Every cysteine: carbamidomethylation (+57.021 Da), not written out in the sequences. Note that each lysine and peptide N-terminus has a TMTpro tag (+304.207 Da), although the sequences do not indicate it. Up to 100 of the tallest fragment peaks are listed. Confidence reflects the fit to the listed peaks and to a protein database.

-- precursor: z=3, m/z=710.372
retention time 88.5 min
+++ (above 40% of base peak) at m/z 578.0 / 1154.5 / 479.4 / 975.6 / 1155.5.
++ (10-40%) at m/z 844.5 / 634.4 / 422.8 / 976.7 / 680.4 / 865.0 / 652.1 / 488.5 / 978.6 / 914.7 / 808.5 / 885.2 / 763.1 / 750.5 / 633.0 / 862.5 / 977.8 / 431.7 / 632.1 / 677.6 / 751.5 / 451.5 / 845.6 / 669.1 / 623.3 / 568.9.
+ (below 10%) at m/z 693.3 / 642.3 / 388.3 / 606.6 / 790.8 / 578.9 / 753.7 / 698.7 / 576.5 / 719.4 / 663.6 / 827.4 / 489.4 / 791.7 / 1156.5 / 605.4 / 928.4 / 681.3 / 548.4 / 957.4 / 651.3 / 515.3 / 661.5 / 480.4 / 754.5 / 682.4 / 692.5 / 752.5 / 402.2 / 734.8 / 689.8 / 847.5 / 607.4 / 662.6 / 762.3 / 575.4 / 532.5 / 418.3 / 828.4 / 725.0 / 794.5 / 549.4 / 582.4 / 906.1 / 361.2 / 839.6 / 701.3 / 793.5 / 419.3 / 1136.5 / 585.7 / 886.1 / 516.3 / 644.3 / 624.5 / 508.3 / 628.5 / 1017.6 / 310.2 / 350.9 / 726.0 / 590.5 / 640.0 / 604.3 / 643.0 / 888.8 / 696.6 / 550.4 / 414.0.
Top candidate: IATQGSLPETFGDFWR
Match confidence: confident, 99%
PTMs: only the fixed ones
Formula: C92[13C]7H146N22[15N]2O28
Theoretical neutral mass: 2128.0914 Da
Explained intensity: 43%
Taxon: Homo sapiens
Measured neutral mass: 2128.094 Da
Termini: one end was not made by the enzyme
Order not fixed by the main ion series: A2-T3, Q4-S6, P8-E9, W15-R16
Fragment ions: 361.2 y2, 418.3 b1, 508.3 y3, 578.0 y9 2+, 590.5 b3, 605.4 y4-H2O, 623.3 y4, 624.5 y4 isotope, 634.4 y10 2+, 652.1 b10 2+, 680.4 y5, 681.3 y5 isotope, 827.4 y6, 828.4 y6 isotope, 844.5 b6-H2O, 845.6 b6-H2O isotope, 862.5 b6, 885.2 b14 2+, 928.4 y7, 975.6 b7, 976.7 b7 isotope, 1154.5 y9, 1155.5 y9 isotope

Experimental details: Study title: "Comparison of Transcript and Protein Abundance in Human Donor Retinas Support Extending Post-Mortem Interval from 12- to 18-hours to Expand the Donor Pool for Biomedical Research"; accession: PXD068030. The biological source of the sample is Homo sapiens. The study tested whether extending the post-mortem interval from 12 to 18 hours changes transcript and protein abundance in human donor retinas. Paired eyes from 7 donors were used: the right eye retina was preserved at 12 hours and the left eye at 18 hours. Proteins were measured by TMTpro 16-plex quantitative proteomics, with all samples in one multiplex split into high-pH fractions. Retina punches were lysed in SDS/TEAB by bead beating and sonication, then S-Trap trypsin digested and TMTpro 16-plex labelled. The mixture was split into 20 online high-pH fractions, then run on low-pH 140-min RP LC on an Orbitrap Eclipse with SPS-MS3. Recorded for this sample: material: retina (macular punch inferior to fovea); mixed in multiplex: post-mortem interval 12 h and 18 h, 7 donors; fraction: high pH fraction 30% acetonitrile. Proteins were subjected to digestion with trypsin. Fragmentation was carried out by CID, with Orbitrap Eclipse as the instrument. The fragment scans are low resolution (about ±0.5 m/z).